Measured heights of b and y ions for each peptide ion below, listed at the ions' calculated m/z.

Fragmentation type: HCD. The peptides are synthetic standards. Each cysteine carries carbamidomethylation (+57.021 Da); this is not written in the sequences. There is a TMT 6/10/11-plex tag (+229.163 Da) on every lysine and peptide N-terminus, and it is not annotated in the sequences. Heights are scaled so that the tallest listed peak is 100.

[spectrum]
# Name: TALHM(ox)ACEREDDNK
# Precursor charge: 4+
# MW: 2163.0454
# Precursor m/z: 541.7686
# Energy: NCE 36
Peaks
326.703 44 "b4²⁺"
331.218 4 "b1"
376.276 7 "y1"
400.220 9 "b5²⁺"
402.255 34 "b2"
435.739 2 "b6²⁺"
490.319 22 "y2"
503.262 6 "y6²⁺"
515.339 100 "b3"
550.578 5 "y11³⁺"
558.919 2 "b12³⁺"
567.783 5 "y7²⁺"
605.346 10 "y3"
647.798 21 "y8²⁺"
652.398 7 "b4"
683.317 64 "y9²⁺"
720.373 3 "y4"
756.835 19 "y10²⁺"
825.364 1 "y11²⁺"
849.415 3 "y5"

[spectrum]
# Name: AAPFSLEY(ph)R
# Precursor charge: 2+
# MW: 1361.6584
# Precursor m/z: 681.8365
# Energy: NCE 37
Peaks
175.119 44 "y1"
301.207 97 "b1"
372.244 100 "b2"
418.149 68 "y2"
469.297 5 "b3"
496.218 2 "y7²⁺"
547.191 6 "y3"
616.366 16 "b4"
660.275 5 "y4"
703.398 30 "b5"
747.307 12 "y5"
816.482 12 "b6"
894.376 7 "y6"
945.524 16 "b7"
991.428 39 "y7"
1062.466 14 "y8"

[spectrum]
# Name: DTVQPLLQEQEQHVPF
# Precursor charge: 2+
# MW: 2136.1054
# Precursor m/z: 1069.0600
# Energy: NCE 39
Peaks
263.139 9 "y2"
345.197 18 "b1"
446.245 24 "b2"
545.313 34 "b3"
673.372 100 "b4"
770.425 9 "b5"
883.509 33 "b6"
996.593 22 "b7"
1124.651 8 "b8"
1253.694 6 "b9"
1381.752 2 "b10"
1510.795 3 "b11"

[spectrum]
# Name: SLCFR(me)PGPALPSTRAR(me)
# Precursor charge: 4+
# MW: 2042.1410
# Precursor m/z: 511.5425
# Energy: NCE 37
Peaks
189.135 21 "y1"
259.164 6 "y4²⁺"
260.172 6 "y2"
317.202 6 "b1"
328.198 6 "y9³⁺"
351.206 31 "y6²⁺"
379.556 10 "y11³⁺"
430.286 11 "b2"
436.262 4 "y12³⁺"
454.255 16 "b5²⁺"
485.284 7 "y13³⁺"
491.793 24 "y9²⁺"
502.781 3 "b6²⁺"
520.304 35 "y10²⁺"
531.292 53 "b7²⁺"
568.830 100 "y11²⁺"
576.323 11 "y15³⁺"
590.317 25 "b3"
595.333 8 "b14³⁺"
615.337 82 "b9²⁺"
619.012 4 "b15³⁺"
671.879 39 "b10²⁺"
701.405 24 "y6"
727.423 3 "y13²⁺"
737.385 11 "b4"